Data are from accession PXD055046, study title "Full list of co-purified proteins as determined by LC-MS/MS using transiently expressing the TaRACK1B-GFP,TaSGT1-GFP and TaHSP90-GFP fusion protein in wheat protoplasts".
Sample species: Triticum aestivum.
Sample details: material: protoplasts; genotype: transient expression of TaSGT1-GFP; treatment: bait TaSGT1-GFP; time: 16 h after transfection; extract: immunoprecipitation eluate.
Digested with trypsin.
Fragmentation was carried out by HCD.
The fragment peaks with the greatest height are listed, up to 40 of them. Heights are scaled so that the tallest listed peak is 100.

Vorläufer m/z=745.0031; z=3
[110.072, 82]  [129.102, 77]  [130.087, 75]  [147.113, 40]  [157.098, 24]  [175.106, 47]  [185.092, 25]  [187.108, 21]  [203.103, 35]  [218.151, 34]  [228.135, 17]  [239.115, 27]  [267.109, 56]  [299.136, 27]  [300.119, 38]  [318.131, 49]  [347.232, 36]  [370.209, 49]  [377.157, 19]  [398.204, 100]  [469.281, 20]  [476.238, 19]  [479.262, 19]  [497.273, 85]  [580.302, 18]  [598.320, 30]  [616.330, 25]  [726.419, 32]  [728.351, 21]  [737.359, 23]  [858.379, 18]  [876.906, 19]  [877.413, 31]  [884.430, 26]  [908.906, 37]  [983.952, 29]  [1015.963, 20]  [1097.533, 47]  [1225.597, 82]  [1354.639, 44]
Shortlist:
1. TTDVTGNVTNIM(+15.99)NDKDEEAK, carrying a sodium ion in place of a proton (+21.982 Da) at an undetermined site [weak, 40%]
2. something unlisted [weak, 60%]
Interpreted peaks: 129.102 is y1-H2O, 130.087 is y1-NH3, 147.113 is y1, 175.106 is a2, 185.092 is b2-H2O, 203.103 is b2, 218.151 is y2, 300.119 is b3-H2O, 318.131 is b3, 476.238 is y4, 858.379 is y15²⁺, 876.906 is y16-CH4SO²⁺, 877.413 is y16-CH4SO²⁺ iso1, 908.906 is y16²⁺, 983.952 is y18-CH4SO²⁺, 1015.963 is y18²⁺